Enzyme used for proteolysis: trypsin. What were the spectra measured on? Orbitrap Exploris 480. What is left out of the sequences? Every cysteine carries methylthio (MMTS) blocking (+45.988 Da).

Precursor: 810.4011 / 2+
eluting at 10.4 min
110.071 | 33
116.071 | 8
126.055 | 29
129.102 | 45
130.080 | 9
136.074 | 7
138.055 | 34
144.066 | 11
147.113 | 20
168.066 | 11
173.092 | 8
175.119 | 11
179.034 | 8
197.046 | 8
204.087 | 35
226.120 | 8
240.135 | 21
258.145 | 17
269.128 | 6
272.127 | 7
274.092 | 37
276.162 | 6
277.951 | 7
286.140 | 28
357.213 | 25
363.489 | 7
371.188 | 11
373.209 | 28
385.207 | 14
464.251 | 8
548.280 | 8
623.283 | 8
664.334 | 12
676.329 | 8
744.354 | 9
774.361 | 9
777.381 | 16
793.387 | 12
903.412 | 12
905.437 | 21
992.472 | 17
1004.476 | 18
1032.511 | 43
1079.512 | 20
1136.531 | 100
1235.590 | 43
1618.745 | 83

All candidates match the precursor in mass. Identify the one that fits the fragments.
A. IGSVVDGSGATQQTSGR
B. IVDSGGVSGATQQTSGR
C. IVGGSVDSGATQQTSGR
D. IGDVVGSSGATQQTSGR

D, that is, IGDVVGSSGATQQTSGR. Looking at matched b and y ions, we get 8 for A, 6 for B, 6 for C and 11 for D.

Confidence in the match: almost certain, 99%
Marked peaks:
175.119: y1
258.145: a3
286.140: b3
357.213: a4
385.207: b4
548.280: y5
676.329: y6
777.381: y7
905.437: y9
992.472: y10
1079.512: y11
1136.531: y12
1235.590: y13